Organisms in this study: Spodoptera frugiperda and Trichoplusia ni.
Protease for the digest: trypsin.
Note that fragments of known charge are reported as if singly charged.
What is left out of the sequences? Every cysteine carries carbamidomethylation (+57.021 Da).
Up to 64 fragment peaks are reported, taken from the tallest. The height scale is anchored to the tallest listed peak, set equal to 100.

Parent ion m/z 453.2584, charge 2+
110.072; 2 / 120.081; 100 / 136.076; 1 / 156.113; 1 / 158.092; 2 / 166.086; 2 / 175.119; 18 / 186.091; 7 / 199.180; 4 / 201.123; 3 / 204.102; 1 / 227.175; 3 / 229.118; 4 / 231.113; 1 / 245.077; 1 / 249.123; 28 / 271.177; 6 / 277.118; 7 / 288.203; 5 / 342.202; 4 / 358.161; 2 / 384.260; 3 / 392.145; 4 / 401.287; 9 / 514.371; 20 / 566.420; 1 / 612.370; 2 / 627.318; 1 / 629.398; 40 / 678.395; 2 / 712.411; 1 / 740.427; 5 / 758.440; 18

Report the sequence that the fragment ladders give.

A precursor at m/z 453.2584 with charge 2+ means a neutral mass of 904.502 Da.

The y ions, taken from the C-terminus, build up from water plus a proton (19.018):
y1 175.119: +156.101 = R
y2 288.203: +113.084 = L/I
y3 401.287: +113.084 = L/I
y4 514.371: +113.084 = L/I
y5 629.398: +115.027 = D
y6 758.440: +129.042 = E
From the last y ion to the whole peptide (MH+): 147.07 = F

b ladder, read from the N-terminal end, beginning with a proton (1.007):
b2 277.118: +276.111 = tentatively E + F, order unknown
b3 392.145: +115.027 = D

The peptide matched here is FEDILLR; its mass is calculated as 904.502 Da. The ladders do not distinguish L from I.

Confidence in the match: 0.99
Identified fragments: {"imm. F": 120.08, "y(5)": 629.40, "a(2)": 249.12, "y(4)": 514.37, "y(6)": 758.44, "y(1)": 175.12, "y(3)": 401.29, "b(2)": 277.12, "y(2)-NH3": 271.18, "y(2)": 288.20, "y(6)-H2O": 740.43, "b(3)": 392.15, "internal DI": 229.12, "internal IL-CO": 199.18, "internal DIL": 342.20, "y(3)-NH3": 384.26, "internal DI-CO": 201.12, "internal IL": 227.18, "y(1)-NH3": 158.09, "internal EDI": 358.16, "y(5)-NH3": 612.37, "internal ED": 245.08}